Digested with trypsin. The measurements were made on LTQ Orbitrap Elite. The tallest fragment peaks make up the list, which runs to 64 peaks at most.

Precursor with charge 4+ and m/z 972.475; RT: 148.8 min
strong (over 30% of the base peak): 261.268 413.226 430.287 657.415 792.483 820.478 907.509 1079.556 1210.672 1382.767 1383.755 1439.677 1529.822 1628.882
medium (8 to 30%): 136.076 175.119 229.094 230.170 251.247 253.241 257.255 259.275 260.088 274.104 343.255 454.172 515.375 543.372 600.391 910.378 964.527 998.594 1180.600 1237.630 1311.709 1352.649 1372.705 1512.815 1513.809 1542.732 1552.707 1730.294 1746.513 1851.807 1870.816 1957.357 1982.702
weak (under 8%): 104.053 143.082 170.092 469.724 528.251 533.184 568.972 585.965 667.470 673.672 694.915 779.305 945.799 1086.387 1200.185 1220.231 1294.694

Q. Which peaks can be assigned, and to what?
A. [(175.119, "y(1)"), (413.226, "y(3)"), (528.251, "y(4)"), (998.594, "y(6)"), (1210.672, "y(8)"), (1311.709, "y(9)"), (1382.767, "y(10)"), (1529.822, "y(11)"), (1628.882, "y(12)"), (343.255, "b(1)"), (430.287, "b(2)"), (543.372, "b(3)"), (600.391, "b(4)"), (657.415, "b(5)"), (820.478, "b(6)"), (907.509, "b(7)"), (964.527, "b(8)"), (1079.556, "b(9)"), (1180.600, "b(10)"), (1237.630, "b(11)"), (1352.649, "b(12)"), (1439.677, "b(13)"), (1294.694, "y(9)-NH3"), (1512.815, "y(11)-NH3"), (1552.707, "b(14)-H2O"), (515.375, "a(3)"), (792.483, "a(6)"), (229.094, "int(NN)"), (260.088, "int(SGD)"), (274.104, "int(GDT)"), (104.053, "imm M"), (136.076, "imm Y"), (230.170, "whole tag"), (1513.809, "y(11)-NH3 isotope")]

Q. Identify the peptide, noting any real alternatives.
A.
1. [TMT6plex]-LSIGGYSGDTGDSMSQNNNMVFATPDK[TMT6plex]LDTHR (99%)

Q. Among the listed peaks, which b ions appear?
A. b1, b2, b3, b4, b5, b6, b7, b8, b9, b10, b11, b12 and b13.

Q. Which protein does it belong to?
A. Fibrinogen-related protein 8 (A0A0C5Q4F6), residues 157 to 188 (not unique: other genes encoding it, 3).

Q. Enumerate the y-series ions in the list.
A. y1, y3, y4, y6, y8, y9, y10, y11 and y12.